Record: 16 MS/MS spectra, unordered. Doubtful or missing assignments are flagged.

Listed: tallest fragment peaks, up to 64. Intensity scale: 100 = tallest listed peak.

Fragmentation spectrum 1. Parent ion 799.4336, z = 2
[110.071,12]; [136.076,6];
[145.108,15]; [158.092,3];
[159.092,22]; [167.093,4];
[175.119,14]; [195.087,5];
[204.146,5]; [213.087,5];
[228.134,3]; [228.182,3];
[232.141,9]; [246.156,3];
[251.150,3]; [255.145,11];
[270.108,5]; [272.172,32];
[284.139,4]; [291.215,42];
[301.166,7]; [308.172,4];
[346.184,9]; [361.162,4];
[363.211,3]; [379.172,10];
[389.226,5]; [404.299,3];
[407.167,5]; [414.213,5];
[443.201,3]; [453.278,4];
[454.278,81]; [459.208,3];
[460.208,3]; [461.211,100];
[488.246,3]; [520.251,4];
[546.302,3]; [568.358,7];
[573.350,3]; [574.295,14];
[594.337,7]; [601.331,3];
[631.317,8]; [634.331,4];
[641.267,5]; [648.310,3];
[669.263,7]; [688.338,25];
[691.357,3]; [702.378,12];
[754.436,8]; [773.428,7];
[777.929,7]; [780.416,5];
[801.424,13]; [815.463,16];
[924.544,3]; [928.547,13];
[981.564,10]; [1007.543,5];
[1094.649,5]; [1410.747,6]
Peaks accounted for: 136.076 [immonium Y] | 145.108 [cleaved tag] | 159.092 [immonium W] | 204.146 [a1] | 228.134 [internal IGG] | 232.141 [b1] | 291.215 [y1] | 346.184 [b2] | 414.213 [internal GGLW] | 443.201 [b3-18] | 454.278 [y2] | 461.211 [b3] | 546.302 [a4] | 574.295 [b4] | 631.317 [b5] | 688.338 [b6] | 773.428 [a7] | 801.424 [b7]
Possible identities: {"[iTRAQ4plex]-SNDIGGLWRYK[iTRAQ4plex] selected as M+1": 0.90}
Mods: an iTRAQ 4-plex tag on the N-terminus and an iTRAQ 4-plex tag on K11

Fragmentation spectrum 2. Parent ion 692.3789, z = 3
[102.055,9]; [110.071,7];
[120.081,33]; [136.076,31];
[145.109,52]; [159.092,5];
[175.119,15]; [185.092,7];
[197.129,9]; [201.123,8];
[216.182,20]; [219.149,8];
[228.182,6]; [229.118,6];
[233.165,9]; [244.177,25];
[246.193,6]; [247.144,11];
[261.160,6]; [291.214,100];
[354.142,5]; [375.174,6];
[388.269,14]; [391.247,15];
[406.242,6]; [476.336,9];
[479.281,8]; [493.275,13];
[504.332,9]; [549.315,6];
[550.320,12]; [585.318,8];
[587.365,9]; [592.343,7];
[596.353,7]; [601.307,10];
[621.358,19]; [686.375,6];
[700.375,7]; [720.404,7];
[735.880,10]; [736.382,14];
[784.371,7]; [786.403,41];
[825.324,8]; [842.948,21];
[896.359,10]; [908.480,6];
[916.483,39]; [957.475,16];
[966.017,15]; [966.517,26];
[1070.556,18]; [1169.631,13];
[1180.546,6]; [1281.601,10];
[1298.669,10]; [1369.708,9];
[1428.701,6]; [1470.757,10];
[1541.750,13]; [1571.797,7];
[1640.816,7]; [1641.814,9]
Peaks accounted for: none made
Possible identities: not identified

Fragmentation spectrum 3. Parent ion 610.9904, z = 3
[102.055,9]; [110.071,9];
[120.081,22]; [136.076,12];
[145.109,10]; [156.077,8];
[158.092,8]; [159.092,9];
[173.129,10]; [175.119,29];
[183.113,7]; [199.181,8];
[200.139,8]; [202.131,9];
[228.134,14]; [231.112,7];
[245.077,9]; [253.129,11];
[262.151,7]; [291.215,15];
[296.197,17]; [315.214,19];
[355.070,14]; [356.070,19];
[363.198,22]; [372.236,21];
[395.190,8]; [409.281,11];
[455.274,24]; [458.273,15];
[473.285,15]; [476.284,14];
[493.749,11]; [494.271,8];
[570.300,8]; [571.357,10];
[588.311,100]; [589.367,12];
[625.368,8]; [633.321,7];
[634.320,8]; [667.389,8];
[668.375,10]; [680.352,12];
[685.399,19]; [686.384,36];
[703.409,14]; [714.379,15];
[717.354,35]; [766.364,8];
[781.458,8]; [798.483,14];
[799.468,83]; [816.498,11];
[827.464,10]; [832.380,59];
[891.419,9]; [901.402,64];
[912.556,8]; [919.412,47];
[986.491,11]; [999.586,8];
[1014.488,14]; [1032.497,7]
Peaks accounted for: 102.055 [immonium E] | 145.109 [cleaved tag] | 158.092 [y1-17] | 175.119 [y1] | 202.131 [b1] | 245.077 [internal DE] | 262.151 [y2] | 315.214 [b2] | 363.198 [y3] | 372.236 [b3] | 455.274 [b4-18] | 458.273 [y4-18] | 473.285 [b4] | 476.284 [y4] | 570.300 [b5-18] | 571.357 [y5-18] | 588.311 [b5] | 589.367 [y5] | 668.375 [y6-18] | 686.384 [y6] | 717.354 [b6] | 781.458 [y7-18] | 799.468 [y7] | 832.380 [b7] | 891.419 [a8] | 901.402 [b8-18] | 912.556 [y8] | 919.412 [b8] | 999.586 [y9] | 1014.488 [b9-18] | 1032.497 [b9]
Possible identities: {"[iTRAQ4plex]-GLGTDEDSILN[Ammonia-loss]LLTSR": 0.75}

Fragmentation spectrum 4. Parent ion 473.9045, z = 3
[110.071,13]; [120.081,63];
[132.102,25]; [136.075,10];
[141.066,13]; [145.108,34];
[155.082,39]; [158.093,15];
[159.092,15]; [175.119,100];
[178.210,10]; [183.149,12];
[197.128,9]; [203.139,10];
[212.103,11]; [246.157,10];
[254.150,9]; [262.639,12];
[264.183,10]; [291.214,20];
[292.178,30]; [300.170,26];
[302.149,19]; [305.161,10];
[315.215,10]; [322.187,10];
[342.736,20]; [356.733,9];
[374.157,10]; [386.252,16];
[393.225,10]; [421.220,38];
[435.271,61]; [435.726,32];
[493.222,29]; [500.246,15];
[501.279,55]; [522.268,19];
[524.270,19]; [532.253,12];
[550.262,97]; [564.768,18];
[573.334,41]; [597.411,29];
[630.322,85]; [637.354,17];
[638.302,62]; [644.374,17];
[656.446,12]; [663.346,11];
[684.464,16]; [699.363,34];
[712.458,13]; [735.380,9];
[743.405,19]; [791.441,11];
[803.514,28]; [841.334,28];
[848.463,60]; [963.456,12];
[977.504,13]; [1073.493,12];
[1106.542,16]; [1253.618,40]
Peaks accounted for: 120.081 [immonium F] | 145.108 [cleaved tag] | 158.093 [y1-17] | 175.119 [y1] | 264.183 [a1] | 292.178 [b1] | 305.161 [y2-17] | 322.187 [y2] | 393.225 [a2] | 421.220 [b2] | 435.271 [y3] | 435.726 [y7(2+)] | 500.246 [y8(2+)] | 522.268 [a3] | 532.253 [b3-18] | 550.262 [b3] | 564.768 [y9(2+)] | 663.346 [b4]
Possible identities: {"[iTRAQ4plex]-FEELNADLFR + a sodium ion in place of a proton (+21.982 Da) (site open)": 0.90}

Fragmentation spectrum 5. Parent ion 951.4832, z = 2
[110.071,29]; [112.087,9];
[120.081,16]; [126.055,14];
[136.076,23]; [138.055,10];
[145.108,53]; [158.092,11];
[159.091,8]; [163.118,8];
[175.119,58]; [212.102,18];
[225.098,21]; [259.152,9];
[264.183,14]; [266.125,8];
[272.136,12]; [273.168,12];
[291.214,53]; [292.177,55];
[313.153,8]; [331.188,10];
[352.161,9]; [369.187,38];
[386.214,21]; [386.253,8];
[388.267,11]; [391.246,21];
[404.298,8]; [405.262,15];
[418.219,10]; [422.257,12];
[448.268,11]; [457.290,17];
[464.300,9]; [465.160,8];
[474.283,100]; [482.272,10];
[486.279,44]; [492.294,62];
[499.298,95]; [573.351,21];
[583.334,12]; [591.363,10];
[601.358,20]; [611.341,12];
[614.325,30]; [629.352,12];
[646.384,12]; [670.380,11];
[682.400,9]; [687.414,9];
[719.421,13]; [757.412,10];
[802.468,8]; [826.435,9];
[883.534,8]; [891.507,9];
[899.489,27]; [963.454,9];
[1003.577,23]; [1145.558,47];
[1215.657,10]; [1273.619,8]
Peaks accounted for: 110.071 [immonium H] | 112.087 [immonium R-17] | 120.081 [immonium F] | 145.108 [cleaved tag] | 158.092 [y1-17] | 175.119 [y1] | 212.102 [internal PN] | 225.098 [internal SH] | 264.183 [a1] | 266.125 [internal HQ] | 272.136 [y2-17] | 292.177 [b1] | 369.187 [y3-17] | 386.214 [y3] | 405.262 [b2] | 464.300 [a3] | 465.160 [internal FSDD] | 474.283 [b3-18] | 482.272 [y4-17] | 492.294 [b3] | 499.298 [y4] | 601.358 [a4] | 611.341 [b4-18] | 614.325 [y5] | 629.352 [b4] | 757.412 [b5] | 826.435 [b6] | 963.454 [y8] | 1145.558 [y10] | 1273.619 [y11]
Possible identities: {"[iTRAQ4plex]-FLSHQS[Dehydrated]IFSDDLPNR": 0.80}

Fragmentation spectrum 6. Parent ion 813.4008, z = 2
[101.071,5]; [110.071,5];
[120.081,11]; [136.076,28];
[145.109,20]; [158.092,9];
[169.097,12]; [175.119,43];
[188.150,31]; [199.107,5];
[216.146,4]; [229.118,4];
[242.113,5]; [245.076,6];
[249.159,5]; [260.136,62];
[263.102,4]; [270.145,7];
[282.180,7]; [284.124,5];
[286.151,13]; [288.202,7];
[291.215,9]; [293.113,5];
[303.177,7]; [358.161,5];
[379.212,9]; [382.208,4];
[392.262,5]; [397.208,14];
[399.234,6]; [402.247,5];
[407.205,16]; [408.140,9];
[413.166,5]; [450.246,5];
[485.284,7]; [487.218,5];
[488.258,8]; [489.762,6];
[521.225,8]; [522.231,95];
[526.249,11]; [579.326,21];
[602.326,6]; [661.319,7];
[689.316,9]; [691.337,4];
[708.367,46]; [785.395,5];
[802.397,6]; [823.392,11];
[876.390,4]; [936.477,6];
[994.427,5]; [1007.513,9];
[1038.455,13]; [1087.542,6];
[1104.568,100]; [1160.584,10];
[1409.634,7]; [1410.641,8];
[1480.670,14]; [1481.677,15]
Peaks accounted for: 101.071 [immonium Q] | 120.081 [immonium F] | 136.076 [immonium Y] | 145.109 [cleaved tag] | 158.092 [y1-17] | 169.097 [internal PA] | 175.119 [y1] | 229.118 [internal IN[Deamidated]] | 245.076 [internal N[Deamidated]E] | 260.136 [b1] | 263.102 [internal FD] | 282.180 [internal PAI] | 284.124 [internal DPA] | 286.151 [y2-17] | 293.113 [internal EY] | 303.177 [y2] | 358.161 [internal IN[Deamidated]E] | 379.212 [a2] | 397.208 [internal DPAI] | 399.234 [y3-17] | 407.205 [b2] | 408.140 [internal N[Deamidated]EY] | 521.225 [internal IN[Deamidated]EY] | 522.231 [b3] | 526.249 [internal PAIN[Deamidated]E] | 579.326 [y4] | 689.316 [internal PAIN[Deamidated]EY] | 691.337 [y5-17] | 708.367 [y5] | 785.395 [b6-18] | 823.392 [y6] | 936.477 [y7] | 1007.513 [y8] | 1087.542 [y9-17] | 1104.568 [y9]
Possible identities: {"[iTRAQ4plex]-DFDPAIN[Deamidated]EYLQR": 0.99}
Mods: an iTRAQ 4-plex tag on the N-terminus and deamidation on N7
Error: +1.0 ppm

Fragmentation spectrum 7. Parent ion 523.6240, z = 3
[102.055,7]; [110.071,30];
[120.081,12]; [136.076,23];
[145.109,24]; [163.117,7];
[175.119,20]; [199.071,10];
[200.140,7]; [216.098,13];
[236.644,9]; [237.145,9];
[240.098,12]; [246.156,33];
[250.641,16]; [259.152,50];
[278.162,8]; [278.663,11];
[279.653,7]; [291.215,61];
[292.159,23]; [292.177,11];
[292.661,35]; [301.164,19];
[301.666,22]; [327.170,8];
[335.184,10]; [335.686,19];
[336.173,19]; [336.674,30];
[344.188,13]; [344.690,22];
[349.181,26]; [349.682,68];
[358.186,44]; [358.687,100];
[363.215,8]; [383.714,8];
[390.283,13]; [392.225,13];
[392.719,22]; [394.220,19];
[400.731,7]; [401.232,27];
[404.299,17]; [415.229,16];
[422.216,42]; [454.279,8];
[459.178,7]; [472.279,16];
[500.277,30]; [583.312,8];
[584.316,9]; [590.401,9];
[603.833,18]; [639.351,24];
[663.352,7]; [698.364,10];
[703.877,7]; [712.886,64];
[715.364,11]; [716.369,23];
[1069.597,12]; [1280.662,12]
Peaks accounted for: 110.071 [immonium H] | 120.081 [immonium F] | 145.109 [cleaved tag] | 250.641 [b3(2+)] | 291.215 [y1] | 292.159 [b4-18(2+)] | 292.177 [b1] | 301.164 [b4(2+)] | 349.181 [b5-18(2+)] | 358.186 [b5(2+)] | 363.215 [b2] | 390.283 [y2] | 472.279 [a3] | 500.277 [b3] | 583.312 [b4-18] | 590.401 [y4] | 603.833 [y9(2+)] | 639.351 [y10(2+)] | 715.364 [b5] | 1069.597 [y8]
Possible identities: {"[iTRAQ4plex]-FAHTNIESLVK[iTRAQ4plex] plus a sodium ion in place of a proton (+21.982 Da), site not determined": 0.90}

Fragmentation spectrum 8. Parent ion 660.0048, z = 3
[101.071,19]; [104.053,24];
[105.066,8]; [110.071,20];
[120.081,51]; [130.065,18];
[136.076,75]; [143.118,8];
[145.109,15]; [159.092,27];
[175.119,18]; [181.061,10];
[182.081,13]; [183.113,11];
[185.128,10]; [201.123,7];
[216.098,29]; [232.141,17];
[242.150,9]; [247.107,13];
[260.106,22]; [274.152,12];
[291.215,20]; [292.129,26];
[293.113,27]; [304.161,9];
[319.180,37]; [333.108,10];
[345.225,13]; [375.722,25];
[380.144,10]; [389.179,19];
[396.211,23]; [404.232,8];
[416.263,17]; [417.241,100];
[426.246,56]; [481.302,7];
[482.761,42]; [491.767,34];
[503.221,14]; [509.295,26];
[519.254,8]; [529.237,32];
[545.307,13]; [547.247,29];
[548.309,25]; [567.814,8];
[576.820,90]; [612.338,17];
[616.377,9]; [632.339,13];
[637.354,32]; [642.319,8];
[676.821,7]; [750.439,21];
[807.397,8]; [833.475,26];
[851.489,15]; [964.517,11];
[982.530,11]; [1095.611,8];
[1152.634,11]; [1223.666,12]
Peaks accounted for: 101.071 [immonium Q] | 104.053 [immonium M] | 110.071 [immonium H] | 136.076 [immonium Y] | 145.109 [cleaved tag] | 182.081 [y1] | 216.098 [internal SQ] | 242.150 [internal LQ] | 260.106 [internal MQ] | 292.129 [y2-18] | 293.113 [y2-17] | 319.180 [b5(2+)] | 375.722 [b6(2+)] | 380.144 [y3-17] | 396.211 [b3] | 417.241 [b7-18(2+)] | 426.246 [b7(2+)] | 481.302 [a4] | 482.761 [b8-18(2+)] | 491.767 [b8(2+)] | 509.295 [b4] | 548.309 [b9(2+)] | 567.814 [b10-18(2+)] | 576.820 [b10(2+)] | 612.338 [b11(2+)] | 637.354 [b5] | 750.439 [b6] | 833.475 [b7-18] | 851.489 [b7] | 964.517 [b8-18] | 982.530 [b8] | 1095.611 [b9] | 1152.634 [b10] | 1223.666 [b11]
Possible identities: {"[iTRAQ4plex]-GGHLQLTMLGAMQVSQY": 0.99}
Mods: an iTRAQ 4-plex tag on the N-terminus
Error: -0.4 ppm

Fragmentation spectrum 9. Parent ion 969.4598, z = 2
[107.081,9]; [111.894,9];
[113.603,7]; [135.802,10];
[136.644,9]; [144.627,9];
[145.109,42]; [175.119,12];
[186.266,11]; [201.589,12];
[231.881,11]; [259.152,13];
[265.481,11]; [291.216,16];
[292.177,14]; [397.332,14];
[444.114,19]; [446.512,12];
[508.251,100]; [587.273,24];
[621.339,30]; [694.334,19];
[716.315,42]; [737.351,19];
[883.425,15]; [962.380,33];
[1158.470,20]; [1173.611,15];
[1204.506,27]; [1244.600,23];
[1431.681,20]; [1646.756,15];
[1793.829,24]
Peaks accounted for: 145.109 [cleaved tag] | 291.216 [y1] | 292.177 [b1] | 508.251 [b3] | 621.339 [b4] | 694.334 [y4] | 962.380 [y6] | 1204.506 [y8] | 1244.600 [b9] | 1646.756 [y12]
Possible identities: {"[iTRAQ4plex]-FTDLLLEMDENC[Carbamidomethyl]K[iTRAQ4plex] with a sodium ion in place of a proton (+21.982 Da); the site is not settled": 0.90}

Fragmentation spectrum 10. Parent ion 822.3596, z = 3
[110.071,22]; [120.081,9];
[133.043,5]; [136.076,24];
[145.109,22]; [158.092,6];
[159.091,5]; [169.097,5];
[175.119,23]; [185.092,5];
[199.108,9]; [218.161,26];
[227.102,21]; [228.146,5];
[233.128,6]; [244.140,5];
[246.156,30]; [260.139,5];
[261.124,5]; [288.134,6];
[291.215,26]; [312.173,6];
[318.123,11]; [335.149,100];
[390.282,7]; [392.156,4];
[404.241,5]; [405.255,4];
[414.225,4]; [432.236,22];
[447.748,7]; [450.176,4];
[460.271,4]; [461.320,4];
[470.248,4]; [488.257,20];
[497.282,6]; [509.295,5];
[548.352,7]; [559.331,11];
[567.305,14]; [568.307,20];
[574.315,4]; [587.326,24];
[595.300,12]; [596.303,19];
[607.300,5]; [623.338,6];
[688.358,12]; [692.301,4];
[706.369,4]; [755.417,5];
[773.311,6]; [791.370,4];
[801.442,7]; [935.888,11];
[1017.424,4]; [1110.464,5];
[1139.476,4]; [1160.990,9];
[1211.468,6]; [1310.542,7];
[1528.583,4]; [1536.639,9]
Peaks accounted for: 133.043 [immonium C(cam)] | 136.076 [immonium Y] | 145.109 [cleaved tag] | 158.092 [y1-17] | 159.091 [immonium W] | 175.119 [y1] | 185.092 [internal PS] | 199.108 [internal PE-28] | 218.161 [a1] | 227.102 [internal PE] | 233.128 [internal YP-28] | 246.156 [b1] | 261.124 [internal YP] | 318.123 [y2-17] | 335.149 [y2] | 404.241 [a2] | 414.225 [b2-18] | 432.236 [b2] | 450.176 [y3] | 567.305 [a3] | 595.300 [b3] | 692.301 [y5] | 773.311 [y12(2+)] | 791.370 [y6] | 935.888 [y15(2+)] | 1017.424 [y16(2+)] | 1110.464 [y17(2+)] | 1528.583 [y12-17]
Possible identities: {"[iTRAQ4plex]-TWYPEVPSC[Carbamidomethyl]QMEVLEDC[Carbamidomethyl]R and a sodium ion in place of a proton (+21.982 Da), position not fixed by the fragments": 0.90}

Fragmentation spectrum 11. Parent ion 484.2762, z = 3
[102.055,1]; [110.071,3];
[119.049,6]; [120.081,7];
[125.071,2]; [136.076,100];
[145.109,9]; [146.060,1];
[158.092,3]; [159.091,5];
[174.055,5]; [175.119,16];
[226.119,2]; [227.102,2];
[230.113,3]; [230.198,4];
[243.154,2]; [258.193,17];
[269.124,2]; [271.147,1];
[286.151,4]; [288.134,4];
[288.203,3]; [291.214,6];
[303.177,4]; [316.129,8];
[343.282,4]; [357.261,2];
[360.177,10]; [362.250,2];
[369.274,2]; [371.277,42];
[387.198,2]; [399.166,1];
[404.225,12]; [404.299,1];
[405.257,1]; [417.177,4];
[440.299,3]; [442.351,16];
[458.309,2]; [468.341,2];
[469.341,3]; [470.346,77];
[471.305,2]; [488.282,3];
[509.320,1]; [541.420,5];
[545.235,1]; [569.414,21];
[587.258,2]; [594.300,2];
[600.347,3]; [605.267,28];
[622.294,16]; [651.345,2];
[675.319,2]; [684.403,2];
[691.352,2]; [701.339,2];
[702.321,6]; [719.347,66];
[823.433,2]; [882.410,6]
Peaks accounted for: 136.076 [immonium Y] | 145.109 [cleaved tag] | 158.092 [y1-17] | 159.091 [immonium W] | 175.119 [y1] | 230.113 [internal TQ] | 230.198 [a1] | 258.193 [b1] | 286.151 [y2-17] | 288.134 [internal PW[Dioxidation]-28] | 303.177 [y2] | 316.129 [internal PW[Dioxidation]] | 343.282 [a2] | 360.177 [y5(2+)] | 371.277 [b2] | 387.198 [y3-17] | 399.166 [internal PW[Dioxidation]T-18] | 404.225 [y3] | 417.177 [internal PW[Dioxidation]T] | 442.351 [a3] | 470.346 [b3] | 541.420 [a4] | 545.235 [internal PW[Dioxidation]TQ] | 569.414 [b4] | 605.267 [y4-17] | 622.294 [y4] | 701.339 [y5-18] | 702.321 [y5-17] | 719.347 [y5] | 882.410 [y6]
Possible identities: {"[iTRAQ4plex]-LLVVYPW[Dioxidation]TQR": 0.90}
Mods: an iTRAQ 4-plex tag on the N-terminus and dioxidation on W7
Error: -2.4 ppm

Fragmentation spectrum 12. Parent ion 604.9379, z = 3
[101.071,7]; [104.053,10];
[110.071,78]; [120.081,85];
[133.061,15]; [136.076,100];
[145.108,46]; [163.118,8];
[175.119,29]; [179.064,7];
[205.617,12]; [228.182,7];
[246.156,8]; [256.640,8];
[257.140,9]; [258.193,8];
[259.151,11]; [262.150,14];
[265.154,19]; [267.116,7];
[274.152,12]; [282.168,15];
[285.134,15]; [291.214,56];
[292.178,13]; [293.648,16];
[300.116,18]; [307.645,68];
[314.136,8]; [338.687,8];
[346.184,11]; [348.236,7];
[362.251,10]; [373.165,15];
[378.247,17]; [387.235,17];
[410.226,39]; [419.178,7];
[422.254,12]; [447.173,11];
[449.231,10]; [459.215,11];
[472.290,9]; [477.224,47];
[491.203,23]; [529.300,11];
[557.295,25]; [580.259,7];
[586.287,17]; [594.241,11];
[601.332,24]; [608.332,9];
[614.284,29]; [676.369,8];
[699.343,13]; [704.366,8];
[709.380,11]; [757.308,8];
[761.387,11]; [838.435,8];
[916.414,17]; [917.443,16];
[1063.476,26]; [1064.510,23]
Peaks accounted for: 101.071 [immonium Q] | 110.071 [immonium H] | 120.081 [immonium F] | 133.061 [y1] | 136.076 [immonium Y] | 145.108 [cleaved tag] | 205.617 [b2(2+)] | 282.168 [b1] | 410.226 [b2] | 447.173 [internal N[Deamidated]GHH] | 529.300 [a3] | 557.295 [b3] | 580.259 [y4] | 676.369 [a4] | 704.366 [b4] | 757.308 [y6-17] | 761.387 [b5]
Possible identities: {"[iTRAQ4plex]-HQFFGYN[Deamidated]GHHFYN": 0.35}

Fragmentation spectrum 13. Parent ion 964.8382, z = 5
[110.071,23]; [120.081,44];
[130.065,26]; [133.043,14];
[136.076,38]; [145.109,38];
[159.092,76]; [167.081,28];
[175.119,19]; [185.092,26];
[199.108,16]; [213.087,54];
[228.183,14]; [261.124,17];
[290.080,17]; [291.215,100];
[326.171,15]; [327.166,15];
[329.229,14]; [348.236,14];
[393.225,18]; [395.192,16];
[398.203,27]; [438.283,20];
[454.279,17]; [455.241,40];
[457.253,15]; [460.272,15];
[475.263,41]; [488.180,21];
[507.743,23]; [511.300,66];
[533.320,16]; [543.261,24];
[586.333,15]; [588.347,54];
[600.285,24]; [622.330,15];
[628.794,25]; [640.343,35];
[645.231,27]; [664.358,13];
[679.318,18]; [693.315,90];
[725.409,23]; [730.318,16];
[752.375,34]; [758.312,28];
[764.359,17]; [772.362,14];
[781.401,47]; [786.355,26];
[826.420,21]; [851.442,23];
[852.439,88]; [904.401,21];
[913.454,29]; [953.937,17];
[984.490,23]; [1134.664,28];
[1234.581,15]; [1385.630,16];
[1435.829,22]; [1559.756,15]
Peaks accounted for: 110.071 [immonium H] | 120.081 [immonium F] | 133.043 [immonium C(cam)] | 136.076 [immonium Y] | 145.109 [cleaved tag] | 159.092 [immonium W] | 167.081 [internal PS-18] | 185.092 [internal PS] | 199.108 [internal PT] | 213.087 [internal PN[Deamidated]] | 290.080 [internal C[Carbamidomethyl]E] | 291.215 [y1] | 326.171 [internal IPD] | 454.279 [y2] | 457.253 [b4-18] | 475.263 [b4] | 488.180 [internal PTC[Carbamidomethyl]E] | 507.743 [b8(2+)] | 511.300 [y3] | 543.261 [b9(2+)] | 588.347 [b5] | 600.285 [b10(2+)] | 622.330 [y4-18] | 628.794 [b11(2+)] | 640.343 [y4] | 645.231 [internal PN[Deamidated]GC[Carbamidomethyl]TN] | 693.315 [b12(2+)] | 725.409 [b6] | 786.355 [b13(2+)] | 826.420 [y5] | 913.454 [y6] | 984.490 [y7] | 1234.581 [y9] | 1385.630 [b12] | 1559.756 [y12]
Possible identities: {"[iTRAQ4plex]-GSSVIHC[Carbamidomethyl]EANGEWFPSIPTC[Carbamidomethyl]EPN[Deamidated]GC[Carbamidomethyl]TNIPDISYASWEGYK[iTRAQ4plex] selected as M+1": 0.70, "[iTRAQ4plex]-GSSVIHC[Carbamidomethyl]EANGEWFPSIPTC[Carbamidomethyl]EPNGC[Carbamidomethyl]TN[Deamidated]IPDISYASWEGYK[iTRAQ4plex] selected as M+1": 0.10, "[iTRAQ4plex]-GSSVIHC[Carbamidomethyl]EANGEWFPSIPTC[Carbamidomethyl]EPNGC[Carbamidomethyl]TNIPDISYASWEGYK[iTRAQ4plex] selected as M+2": 0.05}
A deamidated peptide is hard to tell from a heavier isotope of the unmodified one.

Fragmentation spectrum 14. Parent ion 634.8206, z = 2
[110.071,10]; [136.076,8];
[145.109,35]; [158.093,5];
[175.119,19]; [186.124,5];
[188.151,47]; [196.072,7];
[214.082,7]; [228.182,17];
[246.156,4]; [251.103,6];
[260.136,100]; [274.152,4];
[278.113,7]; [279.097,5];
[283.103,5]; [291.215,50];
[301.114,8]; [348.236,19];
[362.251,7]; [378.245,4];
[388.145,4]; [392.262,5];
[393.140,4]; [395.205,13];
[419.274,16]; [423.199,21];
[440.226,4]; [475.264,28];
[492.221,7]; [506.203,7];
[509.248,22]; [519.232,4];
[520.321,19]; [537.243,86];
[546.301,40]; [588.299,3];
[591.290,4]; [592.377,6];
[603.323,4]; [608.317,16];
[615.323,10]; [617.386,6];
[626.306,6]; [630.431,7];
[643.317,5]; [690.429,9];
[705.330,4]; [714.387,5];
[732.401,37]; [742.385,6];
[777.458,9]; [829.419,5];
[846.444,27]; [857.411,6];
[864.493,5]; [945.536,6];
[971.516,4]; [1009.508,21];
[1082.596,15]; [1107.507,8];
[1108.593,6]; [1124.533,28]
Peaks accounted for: 136.076 [immonium Y] | 145.109 [cleaved tag] | 260.136 [b1] | 278.113 [internal YN] | 291.215 [y1] | 378.245 [y2] | 395.205 [a2] | 423.199 [b2] | 475.264 [y3] | 509.248 [a3] | 519.232 [b3-18] | 537.243 [b3] | 546.301 [y4] | 615.323 [y5-18] | 626.306 [precursor-17(2+)] | 705.330 [b5-18] | 714.387 [y6-18] | 732.401 [y6] | 829.419 [y7-17] | 846.444 [y7] | 1009.508 [y8]
Possible identities: {"[iTRAQ4plex]-DYNVSAN[Ammonia-loss]SK[iTRAQ4plex]": 0.75}

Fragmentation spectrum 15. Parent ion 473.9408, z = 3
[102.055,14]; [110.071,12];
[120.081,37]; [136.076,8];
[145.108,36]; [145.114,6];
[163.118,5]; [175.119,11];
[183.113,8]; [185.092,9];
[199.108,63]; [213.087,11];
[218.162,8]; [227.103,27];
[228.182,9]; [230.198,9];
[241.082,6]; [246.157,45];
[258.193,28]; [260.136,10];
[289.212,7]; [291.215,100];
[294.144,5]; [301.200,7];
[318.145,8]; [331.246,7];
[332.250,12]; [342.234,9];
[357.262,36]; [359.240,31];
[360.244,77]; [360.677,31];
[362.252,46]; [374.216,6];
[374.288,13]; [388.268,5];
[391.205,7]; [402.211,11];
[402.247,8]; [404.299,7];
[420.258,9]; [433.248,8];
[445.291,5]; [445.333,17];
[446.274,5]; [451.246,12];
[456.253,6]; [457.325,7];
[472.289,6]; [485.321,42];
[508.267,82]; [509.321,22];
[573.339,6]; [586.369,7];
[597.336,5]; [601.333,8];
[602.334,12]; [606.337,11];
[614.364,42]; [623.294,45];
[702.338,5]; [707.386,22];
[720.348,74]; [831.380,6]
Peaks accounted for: 102.055 [immonium E] | 120.081 [immonium F] | 145.108 [cleaved tag] | 230.198 [a1] | 258.193 [b1] | 291.215 [y1] | 357.262 [b2] | 362.252 [y2] | 457.325 [a3] | 485.321 [b3] | 509.321 [y3] | 586.369 [a4] | 597.336 [b4-17] | 606.337 [y4] | 614.364 [b4] | 707.386 [y5]
Possible identities: {"[iTRAQ4plex]-LVQEVTD[Dehydrated]FAK[iTRAQ4plex]": 0.75, "[iTRAQ4plex]-LVQEVT[Dehydrated]DFAK[iTRAQ4plex]": 0.15}
Positional isomers that this scan does not fully resolve.

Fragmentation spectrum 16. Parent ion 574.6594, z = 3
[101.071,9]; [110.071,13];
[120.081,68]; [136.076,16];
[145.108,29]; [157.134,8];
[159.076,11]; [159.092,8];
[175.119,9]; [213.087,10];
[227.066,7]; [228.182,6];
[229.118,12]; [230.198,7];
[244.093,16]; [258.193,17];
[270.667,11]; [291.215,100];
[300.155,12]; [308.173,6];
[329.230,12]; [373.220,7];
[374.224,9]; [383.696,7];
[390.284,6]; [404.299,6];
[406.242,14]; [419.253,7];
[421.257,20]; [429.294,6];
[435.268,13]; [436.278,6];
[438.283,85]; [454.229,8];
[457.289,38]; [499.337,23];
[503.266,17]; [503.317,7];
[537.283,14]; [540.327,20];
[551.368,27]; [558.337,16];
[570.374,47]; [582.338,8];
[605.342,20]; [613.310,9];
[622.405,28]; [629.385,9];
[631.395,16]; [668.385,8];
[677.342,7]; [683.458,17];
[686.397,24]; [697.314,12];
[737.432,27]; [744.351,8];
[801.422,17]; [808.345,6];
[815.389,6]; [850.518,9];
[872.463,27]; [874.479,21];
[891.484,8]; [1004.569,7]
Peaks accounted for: 101.071 [immonium Q] | 120.081 [immonium F] | 145.108 [cleaved tag] | 229.118 [internal LD] | 230.198 [a1] | 244.093 [internal QN[Deamidated]] | 258.193 [b1] | 291.215 [y1] | 300.155 [internal N[Deamidated]AL] | 329.230 [b2] | 421.257 [y2-17] | 429.294 [a3] | 438.283 [y2] | 457.289 [b3] | 540.327 [b4-18] | 551.368 [y3] | 558.337 [b4] | 622.405 [y4] | 668.385 [b5-18] | 686.397 [b5] | 737.432 [y5] | 801.422 [b6] | 850.518 [y6] | 872.463 [b7]
Possible identities: {"[iTRAQ4plex]-LAQTQN[Deamidated]ALDALFK[iTRAQ4plex]": 0.99}
Mods: an iTRAQ 4-plex tag on the N-terminus, deamidation on N6 and an iTRAQ 4-plex tag on K13
Error: -2.3 ppm

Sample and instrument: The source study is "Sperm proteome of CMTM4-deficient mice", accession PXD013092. Species sampled: Mus musculus. Pooled sperm proteins reduced with DTT, alkylated with iodoacetamide, trypsin digested overnight, iTRAQ labelled; analysed on a Q Exactive. Experimental condition: material: sperm; itraq mix: Cmtm4 knockout and wild type. Cleavage enzyme: trypsin. Instrument used: Q Exactive.